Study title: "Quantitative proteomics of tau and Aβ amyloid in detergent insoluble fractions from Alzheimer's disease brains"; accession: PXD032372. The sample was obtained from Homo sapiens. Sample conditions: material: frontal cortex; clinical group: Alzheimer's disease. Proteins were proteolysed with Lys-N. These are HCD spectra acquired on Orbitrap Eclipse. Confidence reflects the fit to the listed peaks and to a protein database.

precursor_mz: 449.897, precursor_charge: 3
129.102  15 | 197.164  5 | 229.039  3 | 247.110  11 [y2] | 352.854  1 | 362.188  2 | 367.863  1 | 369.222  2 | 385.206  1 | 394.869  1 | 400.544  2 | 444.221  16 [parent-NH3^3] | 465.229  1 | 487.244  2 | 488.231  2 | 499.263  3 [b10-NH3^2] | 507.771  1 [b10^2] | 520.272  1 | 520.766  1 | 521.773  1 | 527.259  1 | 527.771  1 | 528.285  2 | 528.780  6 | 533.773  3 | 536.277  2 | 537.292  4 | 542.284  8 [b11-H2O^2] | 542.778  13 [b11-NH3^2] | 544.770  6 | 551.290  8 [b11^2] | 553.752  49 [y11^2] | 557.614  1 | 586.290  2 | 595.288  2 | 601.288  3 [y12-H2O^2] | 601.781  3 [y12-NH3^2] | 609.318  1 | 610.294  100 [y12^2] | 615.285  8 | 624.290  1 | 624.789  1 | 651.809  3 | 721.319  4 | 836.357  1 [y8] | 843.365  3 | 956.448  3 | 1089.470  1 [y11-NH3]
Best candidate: KLGGRDSRSGSPM
P(correct): 99%
Molecular formula: C53H94N20O19S | Calculated mass: 1346.6725 Da | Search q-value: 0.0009 | Source protein: Myelin basic protein (MBP, P02686) | Position in protein: 289-301 | Organism: Homo sapiens | Order taken from the database: G3-R5, D6-G10, P12-M13